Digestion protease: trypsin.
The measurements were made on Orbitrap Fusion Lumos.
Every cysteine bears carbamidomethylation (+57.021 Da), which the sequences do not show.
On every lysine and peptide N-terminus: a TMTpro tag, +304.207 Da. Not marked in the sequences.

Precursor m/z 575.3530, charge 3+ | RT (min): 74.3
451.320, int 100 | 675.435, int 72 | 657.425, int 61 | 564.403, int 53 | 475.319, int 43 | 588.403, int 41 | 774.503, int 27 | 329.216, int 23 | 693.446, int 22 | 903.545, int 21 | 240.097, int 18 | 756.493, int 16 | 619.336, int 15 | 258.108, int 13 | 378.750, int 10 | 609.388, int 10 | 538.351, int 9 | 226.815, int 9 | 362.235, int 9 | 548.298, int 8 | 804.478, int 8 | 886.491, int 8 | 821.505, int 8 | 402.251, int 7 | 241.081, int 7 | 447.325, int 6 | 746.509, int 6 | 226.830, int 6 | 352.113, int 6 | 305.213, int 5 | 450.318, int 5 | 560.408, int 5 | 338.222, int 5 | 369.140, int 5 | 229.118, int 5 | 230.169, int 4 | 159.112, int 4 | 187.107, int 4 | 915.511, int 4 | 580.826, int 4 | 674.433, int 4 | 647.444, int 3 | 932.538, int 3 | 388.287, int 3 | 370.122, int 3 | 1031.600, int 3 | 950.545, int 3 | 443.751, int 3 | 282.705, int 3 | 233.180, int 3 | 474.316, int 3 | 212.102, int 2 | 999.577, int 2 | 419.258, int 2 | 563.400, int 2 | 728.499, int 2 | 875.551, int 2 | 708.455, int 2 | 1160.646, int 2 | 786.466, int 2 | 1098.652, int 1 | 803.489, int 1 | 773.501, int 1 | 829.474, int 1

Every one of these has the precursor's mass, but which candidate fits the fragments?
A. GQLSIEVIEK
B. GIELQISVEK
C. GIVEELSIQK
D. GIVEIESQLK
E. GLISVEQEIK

Candidate E, GLISVEQEIK. Totals of matched b and y ions: 6 for A, 3 for B, 3 for C, 6 for D and 14 for E.

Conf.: 0.99
Ions assigned:
m/z 451.320: y1 +K
m/z 564.403: y2 +I
m/z 282.705: y2^2
m/z 693.446: y3 +E
m/z 821.505: y4 +Q
m/z 950.545: y5 +E
m/z 362.235: b1 +G
m/z 475.319: b2 +L
m/z 588.403: b3 +I
m/z 675.435: b4 +S
m/z 774.503: b5 +V
m/z 903.545: b6 +E
m/z 1031.600: b7 +Q
m/z 1160.646: b8 +E
m/z 338.222: y3-18^2
m/z 803.489: y4-18
m/z 804.478: y4-17
m/z 402.251: y4-18^2
m/z 932.538: y5-18
m/z 657.425: b4-18
m/z 756.493: b5-18
m/z 447.325: a2
m/z 560.408: a3
m/z 647.444: a4
m/z 746.509: a5
m/z 875.551: a6
m/z 159.112: internal SV-28
m/z 187.107: internal SV
m/z 229.118: internal VE
m/z 240.097: internal EQ-18
m/z 258.108: internal EQ
m/z 305.213: whole tag
Likely also present: NEAPLGIVYGSDAVASK (4+, m/z 575.58): y2 538.351, b2 548.298, y3 609.388, b3 619.336, y4 708.455, b5 829.474, b6 886.491, b7 999.577, b8 1098.652